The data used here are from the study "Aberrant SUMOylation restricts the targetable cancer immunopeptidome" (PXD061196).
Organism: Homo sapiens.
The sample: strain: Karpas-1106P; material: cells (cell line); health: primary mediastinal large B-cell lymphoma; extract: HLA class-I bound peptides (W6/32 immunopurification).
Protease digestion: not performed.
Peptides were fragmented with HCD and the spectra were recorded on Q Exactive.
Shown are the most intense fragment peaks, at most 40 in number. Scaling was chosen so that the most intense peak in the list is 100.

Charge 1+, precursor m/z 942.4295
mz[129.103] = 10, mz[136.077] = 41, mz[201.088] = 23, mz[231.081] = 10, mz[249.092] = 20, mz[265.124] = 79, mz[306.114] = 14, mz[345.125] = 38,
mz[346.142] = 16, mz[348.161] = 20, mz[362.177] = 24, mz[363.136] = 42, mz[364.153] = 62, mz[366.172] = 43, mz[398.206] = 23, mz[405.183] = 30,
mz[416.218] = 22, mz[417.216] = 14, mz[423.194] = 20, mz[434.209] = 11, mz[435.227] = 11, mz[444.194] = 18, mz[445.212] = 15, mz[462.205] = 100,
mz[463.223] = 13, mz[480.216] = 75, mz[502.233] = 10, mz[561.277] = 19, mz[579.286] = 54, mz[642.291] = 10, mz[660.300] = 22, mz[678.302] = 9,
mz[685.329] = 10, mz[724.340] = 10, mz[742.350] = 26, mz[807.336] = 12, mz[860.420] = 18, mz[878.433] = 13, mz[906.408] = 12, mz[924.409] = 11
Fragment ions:
265.124 y2
366.172 y3
423.194 y4
480.216 y5
579.286 y6
742.350 y7
201.088 b2
364.153 b3
463.223 b4
348.161 y3-H2O
405.183 y4-H2O
416.218 y5-CH4SO
462.205 y5-H2O
561.277 y6-H2O
724.340 y7-H2O
445.212 b4-H2O
502.233 b5-H2O
660.300 b7-H2O
807.336 b8-H2O
435.227 a4
878.433 parent-CH4SO
231.081 int(TM(+15.99)-H2O)
249.092 int(TM(+15.99))
306.114 int(GTM(+15.99))
363.136 int(GGTM(+15.99))
136.077 imm Y
Peptide matches: {"EAYVGGTM(+15.99)V": "99%"}
Elemental formula: C40H63N9O15S; Calculated mass: 941.4164 Da; Error: +6.1 ppm; Matched intensity: 78%; Backbone bonds with an ion: 6 of 8; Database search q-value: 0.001; From protein: Polypeptide N-acetylgalactosaminyltransferase 2 (GALNT2, Q10471); Neutral mass: 941.422 Da